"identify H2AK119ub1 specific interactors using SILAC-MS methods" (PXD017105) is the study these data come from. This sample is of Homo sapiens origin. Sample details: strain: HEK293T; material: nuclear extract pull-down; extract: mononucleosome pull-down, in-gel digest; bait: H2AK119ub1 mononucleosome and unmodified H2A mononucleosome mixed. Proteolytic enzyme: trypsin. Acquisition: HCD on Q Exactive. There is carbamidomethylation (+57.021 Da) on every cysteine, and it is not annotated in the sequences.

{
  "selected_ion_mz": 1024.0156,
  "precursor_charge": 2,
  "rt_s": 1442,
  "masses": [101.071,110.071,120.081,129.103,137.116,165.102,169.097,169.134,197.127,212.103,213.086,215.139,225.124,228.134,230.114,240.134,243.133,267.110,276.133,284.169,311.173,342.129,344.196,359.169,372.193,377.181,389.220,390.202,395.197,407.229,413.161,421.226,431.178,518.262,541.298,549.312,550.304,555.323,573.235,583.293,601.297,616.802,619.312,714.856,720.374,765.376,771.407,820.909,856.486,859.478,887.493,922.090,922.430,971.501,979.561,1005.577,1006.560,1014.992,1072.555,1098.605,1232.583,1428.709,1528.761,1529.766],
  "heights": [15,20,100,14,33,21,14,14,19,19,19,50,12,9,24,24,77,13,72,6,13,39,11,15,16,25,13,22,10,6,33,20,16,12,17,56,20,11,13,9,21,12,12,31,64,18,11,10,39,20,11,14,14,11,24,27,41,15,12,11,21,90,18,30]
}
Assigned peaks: 101.07 -> immonium Q, 110.07 -> immonium H, 120.08 -> immonium F, 137.12 -> y1-H2O, 169.13 -> int PV-CO, 197.13 -> int PV, 212.10 -> int QT-H2O, 215.14 -> a2, 225.12 -> b2-H2O, 230.11 -> int QT, 243.13 -> b2, 267.11 -> int HE, 276.13 -> int FQ, 284.17 -> y2, 359.17 -> int FQT-H2O, 372.19 -> b3-H2O, 377.18 -> int FQT, 389.22 -> int LFQ, 390.20 -> b3, 421.23 -> y3, 518.26 -> b4, 573.24 -> int PVCTD, 601.30 -> b5-H2O, 616.80 -> y10^2, 619.31 -> b5, 714.86 -> y12^2, 720.37 -> y6, 765.38 -> y13^2, 820.91 -> y14-NH3^2, 856.49 -> y7, 971.50 -> y8, 1014.99 -> p-H2O^2, 1072.56 -> y9, 1232.58 -> y10, 1428.71 -> y12, 1529.77 -> y13
ID: ELFQTPVCTDK[Label:13C(6)15N(2)]PTTHEK[Label:13C(6)15N(2)] [strong, 90%]
Share of listed intensity explained: 65% | Backbone bonds with an ion: 11 of 16 | Measured neutral mass: 2046.017 Da